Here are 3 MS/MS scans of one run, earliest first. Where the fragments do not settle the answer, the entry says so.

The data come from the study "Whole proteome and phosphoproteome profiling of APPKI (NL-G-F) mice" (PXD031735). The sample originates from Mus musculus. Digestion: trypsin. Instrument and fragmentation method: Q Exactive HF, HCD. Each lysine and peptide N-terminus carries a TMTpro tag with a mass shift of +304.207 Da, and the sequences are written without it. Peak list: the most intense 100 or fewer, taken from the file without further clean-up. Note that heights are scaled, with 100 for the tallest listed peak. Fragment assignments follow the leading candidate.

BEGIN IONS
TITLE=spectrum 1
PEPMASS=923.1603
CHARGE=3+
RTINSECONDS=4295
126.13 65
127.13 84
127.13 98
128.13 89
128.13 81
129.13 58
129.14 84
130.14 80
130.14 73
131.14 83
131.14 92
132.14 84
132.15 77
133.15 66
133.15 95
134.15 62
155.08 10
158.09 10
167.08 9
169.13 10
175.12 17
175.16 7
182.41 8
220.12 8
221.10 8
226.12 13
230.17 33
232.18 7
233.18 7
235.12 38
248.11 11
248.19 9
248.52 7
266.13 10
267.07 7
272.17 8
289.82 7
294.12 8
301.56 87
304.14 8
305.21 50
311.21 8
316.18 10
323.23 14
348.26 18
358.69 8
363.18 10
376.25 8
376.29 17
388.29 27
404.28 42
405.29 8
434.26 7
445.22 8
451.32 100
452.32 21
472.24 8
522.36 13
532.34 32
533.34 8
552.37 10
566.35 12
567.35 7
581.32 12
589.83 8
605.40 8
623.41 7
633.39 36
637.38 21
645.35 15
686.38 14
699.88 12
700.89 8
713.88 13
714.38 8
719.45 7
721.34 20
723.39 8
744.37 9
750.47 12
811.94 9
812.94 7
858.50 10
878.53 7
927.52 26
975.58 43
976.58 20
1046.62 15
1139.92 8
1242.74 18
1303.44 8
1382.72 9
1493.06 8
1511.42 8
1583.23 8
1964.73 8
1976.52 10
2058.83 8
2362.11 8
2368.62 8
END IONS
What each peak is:
* 126.13 = reporter ion
* 127.13 = reporter ion
* 127.13 = reporter ion
* 128.13 = reporter ion
* 128.13 = reporter ion
* 129.13 = reporter ion
* 129.14 = reporter ion
* 130.14 = reporter ion
* 130.14 = reporter ion
* 131.14 = reporter ion
* 131.14 = reporter ion
* 132.14 = reporter ion
* 132.15 = reporter ion
* 133.15 = reporter ion
* 133.15 = reporter ion
* 134.15 = reporter ion
* 226.12 = internal APG
* 305.21 = whole tag
* 363.18 = internal PHQ
* 376.29 = a1
* 404.28 = b1
* 405.29 = b1 isotope
* 451.32 = y1
* 452.32 = y1 isotope
* 532.34 = b2
* 533.34 = b2 isotope
* 566.35 = y2
* 567.35 = y2 isotope
* 581.32 = b8-H3PO4++
* 605.40 = a3
* 633.39 = b3
* 637.38 = y3
* 645.35 = b9-H3PO4++
* 713.88 = b10-H3PO4++
* 714.38 = b10-H3PO4++ isotope
* 750.47 = y4
* 811.94 = b12-H3PO4++
* 858.50 = b5
* 878.53 = y6
* 927.52 = b6-H3PO4
* 975.58 = y7
* 976.58 = y7 isotope
* 1046.62 = y8
* 1242.74 = y10
Best candidate: VQTPQS[Phospho]PHQHPVAPGAIADK at M+1 - very high

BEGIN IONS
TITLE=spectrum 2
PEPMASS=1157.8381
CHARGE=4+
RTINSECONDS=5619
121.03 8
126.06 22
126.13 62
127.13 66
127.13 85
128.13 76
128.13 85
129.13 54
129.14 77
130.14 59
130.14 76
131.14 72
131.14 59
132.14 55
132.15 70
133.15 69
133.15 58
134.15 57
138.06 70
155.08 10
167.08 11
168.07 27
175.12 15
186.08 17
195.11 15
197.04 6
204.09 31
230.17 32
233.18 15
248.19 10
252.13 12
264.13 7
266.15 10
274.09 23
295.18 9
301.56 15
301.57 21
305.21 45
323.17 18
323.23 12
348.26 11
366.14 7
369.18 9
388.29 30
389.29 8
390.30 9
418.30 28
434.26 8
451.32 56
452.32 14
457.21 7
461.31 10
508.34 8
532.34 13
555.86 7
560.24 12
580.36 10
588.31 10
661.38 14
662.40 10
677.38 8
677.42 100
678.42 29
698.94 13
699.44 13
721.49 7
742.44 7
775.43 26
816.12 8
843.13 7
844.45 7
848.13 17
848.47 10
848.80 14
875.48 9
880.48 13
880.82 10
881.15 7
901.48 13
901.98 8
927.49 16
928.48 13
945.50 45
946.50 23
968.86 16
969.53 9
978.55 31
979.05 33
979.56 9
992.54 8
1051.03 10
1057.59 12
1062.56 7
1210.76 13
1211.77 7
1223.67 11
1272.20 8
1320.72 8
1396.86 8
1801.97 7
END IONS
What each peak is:
* 126.13 = reporter ion
* 127.13 = reporter ion
* 127.13 = reporter ion
* 128.13 = reporter ion
* 128.13 = reporter ion
* 129.13 = reporter ion
* 129.14 = reporter ion
* 130.14 = reporter ion
* 130.14 = reporter ion
* 131.14 = reporter ion
* 131.14 = reporter ion
* 132.14 = reporter ion
* 132.15 = reporter ion
* 133.15 = reporter ion
* 133.15 = reporter ion
* 134.15 = reporter ion
* 305.21 = whole tag
* 390.30 = a1
* 418.30 = b1
* 451.32 = y1
* 452.32 = y1 isotope
* 532.34 = b2
* 560.24 = internal PPSYD
* 580.36 = y2
* 661.38 = b3
* 677.42 = y3
* 678.42 = y3 isotope
* 698.94 = y7++
* 699.44 = y7++ isotope
* 775.43 = b4
* 844.45 = b5-H2O
* 875.48 = internal PEKTD
* 945.50 = b6-H3PO4
* 946.50 = b6-H3PO4 isotope
* 978.55 = y12++
* 979.05 = y12++ isotope
* 979.56 = y12++ 2nd isotope
* 1051.03 = b13-NH3++
* 1210.76 = y5
* 1211.77 = y5 isotope
* 1396.86 = y7
Best candidate: LNENST[Phospho]PEKTDVTPSTTS[Phospho]PPSYDSVTKPEK at M+2 - very low; else LNENST[Phospho]PEKTDVT[Phospho]PSTTSPPSYDSVTKPEK at M+2 - very low; else LNENS[Phospho]TPEKTDVTPSTTS[Phospho]PPSYDSVTKPEK at M+2 - very low; else LNENS[Phospho]TPEKTDVT[Phospho]PSTTSPPSYDSVTKPEK at M+2 - very low

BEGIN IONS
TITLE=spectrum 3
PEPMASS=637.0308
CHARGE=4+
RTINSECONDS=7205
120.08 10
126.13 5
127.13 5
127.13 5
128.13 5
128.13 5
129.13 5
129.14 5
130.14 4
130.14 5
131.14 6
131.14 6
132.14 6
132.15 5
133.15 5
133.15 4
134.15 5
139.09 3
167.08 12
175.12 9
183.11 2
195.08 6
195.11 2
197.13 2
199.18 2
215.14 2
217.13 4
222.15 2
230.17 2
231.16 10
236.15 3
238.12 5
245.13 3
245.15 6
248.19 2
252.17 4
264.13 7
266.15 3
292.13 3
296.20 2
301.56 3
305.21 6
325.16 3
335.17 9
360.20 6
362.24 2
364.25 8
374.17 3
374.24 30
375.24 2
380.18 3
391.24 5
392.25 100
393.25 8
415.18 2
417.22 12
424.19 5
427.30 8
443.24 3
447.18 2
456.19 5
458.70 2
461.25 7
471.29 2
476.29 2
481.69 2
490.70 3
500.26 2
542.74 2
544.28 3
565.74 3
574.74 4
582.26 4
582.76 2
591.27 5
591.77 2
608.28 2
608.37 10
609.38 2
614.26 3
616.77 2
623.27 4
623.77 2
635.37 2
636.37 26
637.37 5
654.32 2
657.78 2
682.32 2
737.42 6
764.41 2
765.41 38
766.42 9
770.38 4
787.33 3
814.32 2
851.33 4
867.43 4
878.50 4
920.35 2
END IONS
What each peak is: none
Best candidate: unassigned